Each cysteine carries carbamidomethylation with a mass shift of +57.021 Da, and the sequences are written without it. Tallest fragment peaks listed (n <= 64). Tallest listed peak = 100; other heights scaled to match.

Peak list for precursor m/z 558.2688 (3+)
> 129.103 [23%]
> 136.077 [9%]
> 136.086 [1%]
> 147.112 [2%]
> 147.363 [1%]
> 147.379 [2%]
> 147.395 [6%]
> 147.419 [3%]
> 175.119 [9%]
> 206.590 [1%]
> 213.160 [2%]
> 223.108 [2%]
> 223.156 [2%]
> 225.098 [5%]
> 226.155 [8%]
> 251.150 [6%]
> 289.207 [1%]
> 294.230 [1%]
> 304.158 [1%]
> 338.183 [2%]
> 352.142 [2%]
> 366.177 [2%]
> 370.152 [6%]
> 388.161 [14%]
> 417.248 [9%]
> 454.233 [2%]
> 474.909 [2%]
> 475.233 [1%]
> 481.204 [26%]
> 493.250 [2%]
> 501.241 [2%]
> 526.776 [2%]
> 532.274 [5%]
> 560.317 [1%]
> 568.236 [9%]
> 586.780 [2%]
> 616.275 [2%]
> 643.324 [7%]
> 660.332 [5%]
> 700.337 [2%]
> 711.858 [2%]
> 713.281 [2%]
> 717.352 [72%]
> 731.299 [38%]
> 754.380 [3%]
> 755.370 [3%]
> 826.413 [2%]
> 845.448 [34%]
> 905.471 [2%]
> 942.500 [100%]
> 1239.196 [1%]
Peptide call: YSHLDDPKGQDIER [secure]
Modifications: none | Mass error: -0.4 ppm | Matched intensity: 84% | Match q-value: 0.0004 | Source protein: Aconitate hydratase, mitochondrial (LOC113494725, A0A7E5VL02) | Taxon: Trichoplusia ni | Neutral mass: 1671.785 Da | Peptide ends: one end was not made by the enzyme | Residues whose order the peaks leave open: none
Explained peaks:
> 129.103 [23%] [?]
> 136.077 [9%] [immonium Y]
> 136.086 [1%] [?]
> 147.112 [2%] [?]
> 147.363 [1%] [?]
> 147.379 [2%] [?]
> 147.395 [6%] [?]
> 147.419 [3%] [?]
> 175.119 [9%] [y1]
> 206.590 [1%] [?]
> 213.160 [2%] [?]
> 223.108 [2%] [a2]
> 223.156 [2%] [internal-HL-CO]
> 225.098 [5%] [internal-SH]
> 226.155 [8%] [internal-PK]
> 251.150 [6%] [internal-HL]
> 289.207 [1%] [?]
> 294.230 [1%] [?]
> 304.158 [1%] [y2]
> 338.183 [2%] [internal-SHL]
> 352.142 [2%] [?]
> 366.177 [2%] [internal-HLD]
> 370.152 [6%] [b3-H2O]
> 388.161 [14%] [b3]
> 417.248 [9%] [y3]
> 454.233 [2%] [?]
> 474.909 [2%] [?]
> 475.233 [1%] [?]
> 481.204 [26%] [internal-HLDD]
> 493.250 [2%] [?]
> 501.241 [2%] [b4]
> 526.776 [2%] [?]
> 532.274 [5%] [y4]
> 560.317 [1%] [?]
> 568.236 [9%] [?]
> 586.780 [2%] [y10++]
> 616.275 [2%] [b5]
> 643.324 [7%] [y11++]
> 660.332 [5%] [y5]
> 700.337 [2%] [?]
> 711.858 [2%] [y12++]
> 713.281 [2%] [b6-H2O]
> 717.352 [72%] [y6]
> 731.299 [38%] [b6]
> 754.380 [3%] [?]
> 755.370 [3%] [y13++]
> 826.413 [2%] [?]
> 845.448 [34%] [y7]
> 905.471 [2%] [?]
> 942.500 [100%] [y8]
> 1239.196 [1%] [?]

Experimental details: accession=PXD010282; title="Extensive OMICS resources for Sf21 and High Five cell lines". Organisms in this study: Spodoptera frugiperda and Trichoplusia ni. Conditions of this sample: strain: High Five; material: cells; extract: tryptic peptides, high pH reversed-phase prefractionated; method: MaxQuant Andromeda peak list, HCD FTMS. The peptides result from digestion with trypsin. Fragment m/z values are singly charged equivalents where a charge could be assigned, and as recorded otherwise.